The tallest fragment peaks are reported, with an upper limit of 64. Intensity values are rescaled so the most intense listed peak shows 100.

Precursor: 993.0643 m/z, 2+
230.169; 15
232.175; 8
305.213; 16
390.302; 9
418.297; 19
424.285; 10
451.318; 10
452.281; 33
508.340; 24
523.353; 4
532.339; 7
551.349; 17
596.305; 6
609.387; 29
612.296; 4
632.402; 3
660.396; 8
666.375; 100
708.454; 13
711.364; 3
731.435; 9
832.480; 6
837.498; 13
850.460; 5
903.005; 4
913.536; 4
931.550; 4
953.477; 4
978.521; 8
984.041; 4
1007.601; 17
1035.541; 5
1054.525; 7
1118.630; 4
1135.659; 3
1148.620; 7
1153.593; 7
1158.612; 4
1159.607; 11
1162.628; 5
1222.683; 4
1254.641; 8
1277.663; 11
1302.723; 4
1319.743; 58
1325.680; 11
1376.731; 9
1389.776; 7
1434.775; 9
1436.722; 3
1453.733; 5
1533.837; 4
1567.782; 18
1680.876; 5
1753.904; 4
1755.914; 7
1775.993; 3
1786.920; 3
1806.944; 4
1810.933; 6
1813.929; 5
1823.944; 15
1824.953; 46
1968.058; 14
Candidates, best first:
  [TMTpro]-FVDPSQGLEVTGK[TMTpro], probability 0.99
Mods: a TMTpro tag on the N-terminus and a TMTpro tag on K13
Monoisotopic mass: 1984.1126 Da
Precursor error: +0.7 ppm
Matched intensity: 58%
Backbone bonds with an ion: 12 of 12
Species: Mus musculus
Precursor neutral mass: 1984.114 Da
Fragment matches:
230.169; 15 = ?
232.175; 8 = ?
305.213; 16 = tag ion
390.302; 9 = ?
418.297; 19 = ?
424.285; 10 = a1
451.318; 10 = y1
452.281; 33 = b1
508.340; 24 = y2
523.353; 4 = a2
532.339; 7 = ?
551.349; 17 = b2
596.305; 6 = ?
609.387; 29 = y3
612.296; 4 = int(PSQGLE)
632.402; 3 = ?
660.396; 8 = ?
666.375; 100 = b3
708.454; 13 = y4
711.364; 3 = ?
731.435; 9 = ?
832.480; 6 = ?
837.498; 13 = y5
850.460; 5 = b5
903.005; 4 = ?
913.536; 4 = ?
931.550; 4 = ?
953.477; 4 = ?
978.521; 8 = b6
984.041; 4 = ?
1007.601; 17 = y7
1035.541; 5 = b7
1054.525; 7 = ?
1118.630; 4 = y8-NH3
1135.659; 3 = y8
1148.620; 7 = b8
1153.593; 7 = ?
1158.612; 4 = ?
1159.607; 11 = ?
1162.628; 5 = ?
1222.683; 4 = y9
1254.641; 8 = ?
1277.663; 11 = b9
1302.723; 4 = y10-NH3
1319.743; 58 = y10
1325.680; 11 = ?
1376.731; 9 = b10
1389.776; 7 = ?
1434.775; 9 = y11
1436.722; 3 = ?
1453.733; 5 = ?
1533.837; 4 = y12
1567.782; 18 = ?
1680.876; 5 = ?
1753.904; 4 = ?
1755.914; 7 = ?
1775.993; 3 = ?
1786.920; 3 = ?
1806.944; 4 = ?
1810.933; 6 = ?
1813.929; 5 = ?
1823.944; 15 = ?
1824.953; 46 = ?
1968.058; 14 = ?

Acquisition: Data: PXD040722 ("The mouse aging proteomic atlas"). The sample material stems from Mus musculus. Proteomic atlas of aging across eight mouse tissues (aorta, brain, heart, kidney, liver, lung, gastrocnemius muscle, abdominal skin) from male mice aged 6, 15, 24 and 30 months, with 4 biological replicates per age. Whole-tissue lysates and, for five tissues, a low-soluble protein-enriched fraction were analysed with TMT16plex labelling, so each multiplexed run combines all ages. The sample: strain: C57BL/6J; genotype: wild type; mixed in run: ages 6, 15, 24 and 30 months. The proteins had been digested by trypsin. Analysis was carried out on Orbitrap Fusion Lumos.